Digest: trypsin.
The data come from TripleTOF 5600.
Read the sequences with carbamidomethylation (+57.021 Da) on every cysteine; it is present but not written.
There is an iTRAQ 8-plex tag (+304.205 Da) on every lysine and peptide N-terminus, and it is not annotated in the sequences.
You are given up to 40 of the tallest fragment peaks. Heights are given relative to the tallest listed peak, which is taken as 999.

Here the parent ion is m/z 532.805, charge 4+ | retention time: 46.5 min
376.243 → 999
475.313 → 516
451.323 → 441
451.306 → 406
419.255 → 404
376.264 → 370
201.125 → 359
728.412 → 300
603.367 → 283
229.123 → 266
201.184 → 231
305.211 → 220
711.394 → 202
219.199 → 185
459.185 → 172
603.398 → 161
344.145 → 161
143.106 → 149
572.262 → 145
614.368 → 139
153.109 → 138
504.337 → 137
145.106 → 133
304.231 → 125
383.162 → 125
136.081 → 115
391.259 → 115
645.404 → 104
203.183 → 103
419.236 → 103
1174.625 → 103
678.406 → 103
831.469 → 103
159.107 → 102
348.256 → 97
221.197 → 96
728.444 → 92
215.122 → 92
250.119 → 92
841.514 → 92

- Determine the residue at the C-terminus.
  Lysine, i.e. K.

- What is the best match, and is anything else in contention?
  {"AVQIDLDDLINYK": "99%"}

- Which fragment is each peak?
  whole tag at 305.21 | int. DLD at 344.15 | a1 at 348.26 | b1 at 376.24 | y1 at 451.32 | b2 at 475.31 | b3 at 603.37 | y2 at 614.37 | y3-NH3 at 711.39 | y3 at 728.41 | b5 at 831.47 | y4 at 841.51 | b8 at 1174.63

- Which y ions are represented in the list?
  y1, y2, y3 and y4.

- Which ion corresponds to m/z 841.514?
  The peak at m/z 841.514 comes from y4, that is, the last 4 residues (INYK), charge 1+.

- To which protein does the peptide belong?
  DNA replication licensing factor MCM7 (Ahy_A06g027112, A0A445CMT0), residues 638 to 650; it is shared, with other genes numbering 1.